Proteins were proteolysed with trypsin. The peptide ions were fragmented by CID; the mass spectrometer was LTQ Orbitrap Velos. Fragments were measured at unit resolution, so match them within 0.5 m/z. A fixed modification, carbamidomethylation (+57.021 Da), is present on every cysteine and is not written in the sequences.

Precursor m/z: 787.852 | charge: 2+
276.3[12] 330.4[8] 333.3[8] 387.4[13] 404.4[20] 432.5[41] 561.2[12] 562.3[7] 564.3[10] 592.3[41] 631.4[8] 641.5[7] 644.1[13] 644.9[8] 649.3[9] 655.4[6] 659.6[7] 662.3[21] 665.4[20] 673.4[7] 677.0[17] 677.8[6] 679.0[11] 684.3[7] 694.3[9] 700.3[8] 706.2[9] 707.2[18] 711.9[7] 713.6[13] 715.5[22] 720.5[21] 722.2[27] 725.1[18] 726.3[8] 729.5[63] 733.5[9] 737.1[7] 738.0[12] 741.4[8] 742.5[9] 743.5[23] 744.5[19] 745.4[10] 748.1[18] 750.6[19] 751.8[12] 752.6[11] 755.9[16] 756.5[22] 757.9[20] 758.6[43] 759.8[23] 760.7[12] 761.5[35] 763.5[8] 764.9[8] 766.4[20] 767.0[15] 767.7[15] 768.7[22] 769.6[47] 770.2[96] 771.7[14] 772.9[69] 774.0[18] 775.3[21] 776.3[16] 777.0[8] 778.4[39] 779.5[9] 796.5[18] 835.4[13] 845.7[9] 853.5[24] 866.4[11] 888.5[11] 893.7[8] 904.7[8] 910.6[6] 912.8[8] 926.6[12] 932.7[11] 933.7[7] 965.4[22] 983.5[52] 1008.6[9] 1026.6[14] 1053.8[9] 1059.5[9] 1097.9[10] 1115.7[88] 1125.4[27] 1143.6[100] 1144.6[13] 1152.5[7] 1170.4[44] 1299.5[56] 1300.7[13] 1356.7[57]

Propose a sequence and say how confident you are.
GFAGVCGFGGPYGETV
Probability: 99%

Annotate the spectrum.
b3 276.3
y3-H2O 330.4
b4 333.3
b5 432.5
a6 564.3
b6 592.3
b7-H2O 631.4
b7 649.3
y6 665.4
b8 796.5
b9-H2O 835.4
b9 853.5
b10 910.6
y9 926.6
y10 983.5
y11 1143.6
y11 13C 1144.6
b12-H2O 1152.5
b12 1170.4
y13 1299.5
y13 13C 1300.7
b14 1356.7

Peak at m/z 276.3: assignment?
m/z 276.3 is due to b3, that is, the first 3 residues (GFA), charge 1+.

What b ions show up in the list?
b3, b4, b5, b6, b7, b8, b9, b10, b12 and b14.